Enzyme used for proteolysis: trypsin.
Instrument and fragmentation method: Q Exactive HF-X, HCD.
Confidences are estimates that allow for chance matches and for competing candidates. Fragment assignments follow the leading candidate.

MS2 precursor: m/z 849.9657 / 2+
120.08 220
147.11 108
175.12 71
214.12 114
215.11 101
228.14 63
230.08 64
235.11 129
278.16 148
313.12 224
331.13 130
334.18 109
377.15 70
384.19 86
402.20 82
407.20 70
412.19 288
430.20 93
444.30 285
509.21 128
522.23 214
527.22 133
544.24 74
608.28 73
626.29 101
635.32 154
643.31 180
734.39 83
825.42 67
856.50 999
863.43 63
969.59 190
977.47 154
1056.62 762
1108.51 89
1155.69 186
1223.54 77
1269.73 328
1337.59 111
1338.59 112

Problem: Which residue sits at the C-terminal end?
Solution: Arginine, symbol R.

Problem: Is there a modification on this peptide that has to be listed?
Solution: Yes, it bears deamidation on N1.

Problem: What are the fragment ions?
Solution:
m/z 856.50: y8
m/z 1056.62: y10
m/z 1269.73: y12
m/z 412.19: b5-H2O
m/z 444.30: y4
m/z 313.12: b4-H2O
m/z 969.59: y9
m/z 1155.69: y11
m/z 643.31: b7
m/z 527.22: b6-NH3
m/z 331.13: b4
m/z 214.12: int. VN
m/z 626.29: b7-NH3
m/z 430.20: b5
m/z 402.20: a5
m/z 544.24: b6
m/z 175.12: y1
m/z 825.42: b9-H2O
m/z 230.08: b3

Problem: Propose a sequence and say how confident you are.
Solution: N[Deamidated]GGTVNVSLPSIDGIVR
Confidence in the match: strong, 95%